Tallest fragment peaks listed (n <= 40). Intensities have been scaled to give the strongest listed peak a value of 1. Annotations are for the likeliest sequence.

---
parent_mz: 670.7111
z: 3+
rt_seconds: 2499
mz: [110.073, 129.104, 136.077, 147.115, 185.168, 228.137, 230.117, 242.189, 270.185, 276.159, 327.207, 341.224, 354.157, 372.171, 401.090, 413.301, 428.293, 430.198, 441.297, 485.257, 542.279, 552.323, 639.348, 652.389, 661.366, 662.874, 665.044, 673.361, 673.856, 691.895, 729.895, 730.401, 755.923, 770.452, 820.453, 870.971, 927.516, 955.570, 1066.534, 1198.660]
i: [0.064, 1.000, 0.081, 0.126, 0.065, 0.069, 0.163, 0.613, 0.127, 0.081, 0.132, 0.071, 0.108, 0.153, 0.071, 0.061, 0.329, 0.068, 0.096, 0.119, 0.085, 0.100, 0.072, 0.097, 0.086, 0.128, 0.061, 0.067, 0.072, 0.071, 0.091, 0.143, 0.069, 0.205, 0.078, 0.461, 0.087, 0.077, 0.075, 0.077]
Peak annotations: 147.115 (y1 +K), 276.159 (y2 +E), 770.452 (y7), 955.570 (y9 +GK), 1198.660 (y11 +NE), 691.895 (y13^2+ +AL), 755.923 (y14^2+ +Q), 820.453 (y15^2+ +E), 870.971 (y16^2+ +T), 927.516 (y17^2+ +L), 270.185 (b2 +[Carbamyl]-IL), 129.104 (a1), 242.189 (a2), 228.137 (internal LN), 327.207 (internal NIV), 430.198 (internal TEQA)
Proposed sequence: [Carbamyl]-ILTEQALNEGKPANIVEK (more likely than not)
Measured neutral mass: 2009.111 Da

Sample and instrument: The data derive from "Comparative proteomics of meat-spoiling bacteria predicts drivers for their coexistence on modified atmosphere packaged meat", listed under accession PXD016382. The sample: material: bacterial cells; medium: meat simulation medium; time: exponential growth phase. Peptides were generated by digestion with trypsin. For these measurements the instrument was Q Exactive HF-X and fragmentation was done by HCD.